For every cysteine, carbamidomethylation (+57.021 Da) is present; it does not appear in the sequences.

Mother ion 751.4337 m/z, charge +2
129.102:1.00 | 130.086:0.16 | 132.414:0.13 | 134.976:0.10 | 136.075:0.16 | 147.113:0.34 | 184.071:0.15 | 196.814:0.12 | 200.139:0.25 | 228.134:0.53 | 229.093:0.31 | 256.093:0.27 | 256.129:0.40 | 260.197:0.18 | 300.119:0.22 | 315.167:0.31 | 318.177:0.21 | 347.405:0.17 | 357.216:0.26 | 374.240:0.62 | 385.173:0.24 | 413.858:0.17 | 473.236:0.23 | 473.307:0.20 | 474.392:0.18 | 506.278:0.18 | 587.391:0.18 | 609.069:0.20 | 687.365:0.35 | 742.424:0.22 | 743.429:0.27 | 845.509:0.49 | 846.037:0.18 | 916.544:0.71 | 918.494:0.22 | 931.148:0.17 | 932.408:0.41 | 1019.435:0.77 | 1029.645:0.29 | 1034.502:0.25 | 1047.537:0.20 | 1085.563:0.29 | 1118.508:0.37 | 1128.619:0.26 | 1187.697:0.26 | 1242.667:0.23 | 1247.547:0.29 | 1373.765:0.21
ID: KADGTLAASTLVNIK (prob. 99%)
Modified residues: none
Molecular formula: C65H116N18O22
Precursor error: +1.1 ppm
Share of listed intensity explained: 44%
Cleavages seen: 10 of 14
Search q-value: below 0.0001
Protein: Uncharacterized protein (Fjoh_3420, A5FEC9)
Taxon: Flavobacterium johnsoniae
Order not shown by the fragments: G4-T5, A8-L11
Marked peaks:
| m/z | ion |
|---|---|
| 129.102 | y1-18 |
| 130.086 | y1-17 |
| 147.113 | y1 |
| 200.139 | b2 |
| 260.197 | y2 |
| 315.167 | b3 |
| 357.216 | y3-17 |
| 374.240 | y3 |
| 473.236 | b5 |
| 473.307 | y4 |
| 506.278 | b11-18^2 |
| 742.424 | p-18^2 |
| 845.509 | y8 |
| 916.544 | y9 |
| 1128.619 | b12 |
| 1187.697 | y12 |
| 1242.667 | b13 |
| 1373.765 | y14 |

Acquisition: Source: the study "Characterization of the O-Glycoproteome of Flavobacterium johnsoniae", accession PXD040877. The biological source of the sample is Flavobacterium johnsoniae UW101. Sample details: strain: UW101; extract: SDS-PAGE gel bands, trypsin digest. Proteolytic enzyme: trypsin. The spectra were recorded on Orbitrap Fusion Lumos.